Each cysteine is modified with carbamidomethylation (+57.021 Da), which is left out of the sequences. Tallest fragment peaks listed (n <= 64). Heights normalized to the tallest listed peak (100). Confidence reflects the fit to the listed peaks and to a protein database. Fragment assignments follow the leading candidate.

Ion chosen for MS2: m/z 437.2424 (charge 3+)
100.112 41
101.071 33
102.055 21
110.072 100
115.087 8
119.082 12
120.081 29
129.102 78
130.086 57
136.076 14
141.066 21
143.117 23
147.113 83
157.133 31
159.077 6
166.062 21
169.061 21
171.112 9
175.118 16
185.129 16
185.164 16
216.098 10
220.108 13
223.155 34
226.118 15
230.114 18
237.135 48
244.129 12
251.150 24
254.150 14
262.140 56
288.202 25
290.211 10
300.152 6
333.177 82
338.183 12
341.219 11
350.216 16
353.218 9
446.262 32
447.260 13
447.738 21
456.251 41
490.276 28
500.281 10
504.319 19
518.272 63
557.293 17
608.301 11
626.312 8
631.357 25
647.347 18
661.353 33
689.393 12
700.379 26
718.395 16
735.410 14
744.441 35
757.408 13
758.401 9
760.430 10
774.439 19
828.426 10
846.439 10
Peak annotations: {"147.11": "y1 +K", "262.14": "y2 +D", "333.18": "y3 +A", "446.26": "y4 +I", "661.35": "y6 +SQ", "774.44": "y7 +I", "456.25": "y8^2+ +H", "300.15": "b3 +EGL", "129.10": "y1-H2O", "130.09": "y1-NH3", "244.13": "y2-H2O", "557.29": "y5-NH3", "757.41": "y7-NH3", "447.74": "y8-NH3^2+", "169.06": "b2-H2O", "518.27": "b5-H2O", "631.36": "b6-H2O", "718.40": "b7-H2O", "846.44": "b8-H2O", "102.06": "a1", "159.08": "a2", "143.12": "internal-GL-CO", "157.13": "internal-IA-CO", "171.11": "internal-GL", "185.13": "internal-IA", "216.10": "internal-SQ", "223.16": "internal-HI-CO", "237.14": "internal-VH", "251.15": "internal-HI", "338.18": "internal-HIS", "350.22": "internal-LVH", "101.07": "imm. Q", "110.07": "imm. H"}
Candidate sequences:
- EGLVHISQIADK (confidence 99%)
Molecular formula: C57H96N16O19
Explained intensity: 67%
Bond coverage: 8 of 11
Observed mass: 1308.705 Da

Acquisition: Digest: trypsin. Instrument and fragmentation method: Q Exactive HF, HCD.